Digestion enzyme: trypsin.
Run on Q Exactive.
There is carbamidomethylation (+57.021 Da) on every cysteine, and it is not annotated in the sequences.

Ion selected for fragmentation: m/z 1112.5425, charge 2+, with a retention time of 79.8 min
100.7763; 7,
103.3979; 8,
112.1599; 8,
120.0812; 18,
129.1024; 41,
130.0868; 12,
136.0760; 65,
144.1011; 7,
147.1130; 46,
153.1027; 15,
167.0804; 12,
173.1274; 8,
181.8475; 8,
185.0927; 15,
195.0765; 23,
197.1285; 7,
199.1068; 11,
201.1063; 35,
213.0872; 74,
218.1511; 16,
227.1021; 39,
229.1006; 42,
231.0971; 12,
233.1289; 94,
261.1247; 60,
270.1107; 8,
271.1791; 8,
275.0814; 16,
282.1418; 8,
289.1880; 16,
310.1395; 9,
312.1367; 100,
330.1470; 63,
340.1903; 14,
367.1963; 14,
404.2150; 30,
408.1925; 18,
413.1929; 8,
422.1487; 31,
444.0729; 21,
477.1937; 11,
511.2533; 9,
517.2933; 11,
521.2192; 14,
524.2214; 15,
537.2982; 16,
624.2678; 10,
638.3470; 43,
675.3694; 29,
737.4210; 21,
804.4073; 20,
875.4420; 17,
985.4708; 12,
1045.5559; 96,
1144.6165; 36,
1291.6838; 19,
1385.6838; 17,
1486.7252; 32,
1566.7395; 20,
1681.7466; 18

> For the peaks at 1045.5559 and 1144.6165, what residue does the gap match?
The difference is 99.0606, which corresponds to valine (V), residue mass 99.0684.

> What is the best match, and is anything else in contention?
1. ETPMTVCNFVGLAEGTLDAAK (99%)

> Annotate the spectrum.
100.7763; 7 n/a,
103.3979; 8 n/a,
112.1599; 8 n/a,
120.0812; 18 imm. F,
129.1024; 41 y1-H2O,
130.0868; 12 y1-NH3,
136.0760; 65 n/a,
144.1011; 7 n/a,
147.1130; 46 y1,
153.1027; 15 n/a,
167.0804; 12 n/a,
173.1274; 8 n/a,
181.8475; 8 n/a,
185.0927; 15 n/a,
195.0765; 23 n/a,
197.1285; 7 n/a,
199.1068; 11 n/a,
201.1063; 35 n/a,
213.0872; 74 b2-H2O,
218.1511; 16 y2,
227.1021; 39 n/a,
229.1006; 42 n/a,
231.0971; 12 b2,
233.1289; 94 n/a,
261.1247; 60 n/a,
270.1107; 8 n/a,
271.1791; 8 n/a,
275.0814; 16 n/a,
282.1418; 8 n/a,
289.1880; 16 y3,
310.1395; 9 b3-H2O,
312.1367; 100 int. TPM-H2O,
330.1470; 63 int. TPM,
340.1903; 14 n/a,
367.1963; 14 n/a,
404.2150; 30 y4,
408.1925; 18 n/a,
413.1929; 8 n/a,
422.1487; 31 int. CNF,
444.0729; 21 n/a,
477.1937; 11 n/a,
511.2533; 9 n/a,
517.2933; 11 y5,
521.2192; 14 int. VCNF,
524.2214; 15 n/a,
537.2982; 16 n/a,
624.2678; 10 n/a,
638.3470; 43 n/a,
675.3694; 29 y7,
737.4210; 21 n/a,
804.4073; 20 y8,
875.4420; 17 y9,
985.4708; 12 n/a,
1045.5559; 96 y11,
1144.6165; 36 y12,
1291.6838; 19 y13,
1385.6838; 17 n/a,
1486.7252; 32 n/a,
1566.7395; 20 n/a,
1681.7466; 18 n/a

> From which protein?
peptidylprolyl isomerase (HMPREF9195_00363, A0AA87TFK2, Treponema medium), residues 69 to 89.

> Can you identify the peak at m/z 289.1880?
That peak, m/z 289.1880, is y3: the last 3 residues (AAK), charge 1+.

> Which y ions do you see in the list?
y1, y2, y3, y4, y5, y7, y8, y9, y11, y12 and y13.

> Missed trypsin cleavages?
No.